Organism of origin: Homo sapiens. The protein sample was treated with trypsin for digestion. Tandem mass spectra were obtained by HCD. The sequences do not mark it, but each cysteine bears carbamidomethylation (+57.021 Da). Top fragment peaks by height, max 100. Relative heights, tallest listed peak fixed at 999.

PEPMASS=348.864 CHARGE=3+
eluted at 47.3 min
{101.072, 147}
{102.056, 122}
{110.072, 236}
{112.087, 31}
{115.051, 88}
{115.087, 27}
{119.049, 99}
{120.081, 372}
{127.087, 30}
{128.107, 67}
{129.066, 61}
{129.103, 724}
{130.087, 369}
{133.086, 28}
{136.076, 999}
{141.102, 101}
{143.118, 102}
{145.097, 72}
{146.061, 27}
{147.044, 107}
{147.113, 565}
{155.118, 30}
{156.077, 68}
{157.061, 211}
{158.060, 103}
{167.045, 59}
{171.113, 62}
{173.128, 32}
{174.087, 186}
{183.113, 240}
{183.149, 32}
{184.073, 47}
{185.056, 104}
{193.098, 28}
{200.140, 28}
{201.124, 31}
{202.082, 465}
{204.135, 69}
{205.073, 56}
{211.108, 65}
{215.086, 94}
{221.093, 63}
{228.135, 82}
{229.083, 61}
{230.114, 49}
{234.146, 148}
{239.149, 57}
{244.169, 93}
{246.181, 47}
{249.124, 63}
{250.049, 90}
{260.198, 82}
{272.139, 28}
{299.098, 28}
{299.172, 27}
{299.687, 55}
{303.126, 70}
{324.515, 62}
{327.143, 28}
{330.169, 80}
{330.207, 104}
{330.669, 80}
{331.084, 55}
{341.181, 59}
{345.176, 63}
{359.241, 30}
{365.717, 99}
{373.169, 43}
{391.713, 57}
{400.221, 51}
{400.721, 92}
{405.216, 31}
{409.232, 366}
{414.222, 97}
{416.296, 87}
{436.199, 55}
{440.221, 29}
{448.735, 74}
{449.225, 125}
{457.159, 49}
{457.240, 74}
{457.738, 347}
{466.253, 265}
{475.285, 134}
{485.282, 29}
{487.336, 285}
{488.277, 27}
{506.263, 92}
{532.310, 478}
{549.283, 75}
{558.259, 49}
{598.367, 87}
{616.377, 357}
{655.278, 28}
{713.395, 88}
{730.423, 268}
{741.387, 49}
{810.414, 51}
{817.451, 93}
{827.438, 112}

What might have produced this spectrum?
LNSNEARLK
Certainty: very high, 99%
Other contenders: -

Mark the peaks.
* 102.06 = imm(E)
* 112.09 = imm(R-NH3)
* 129.10 = y1-H2O
* 130.09 = y1-NH3
* 147.11 = y1
* 200.14 = a2
* 211.11 = b2-NH3
* 228.14 = b2
* 244.17 = y4(2+)
* 260.20 = y2
* 299.69 = y5-H2O(2+)
* 365.72 = y6(2+)
* 400.22 = y7-H2O(2+)
* 400.72 = y7-NH3(2+)
* 409.23 = y7(2+)
* 416.30 = y3
* 457.74 = y8-NH3(2+)
* 466.25 = y8(2+)
* 487.34 = y4
* 558.26 = b5
* 598.37 = y5-H2O
* 616.38 = y5
* 713.40 = y6-NH3
* 730.42 = y6
* 817.45 = y7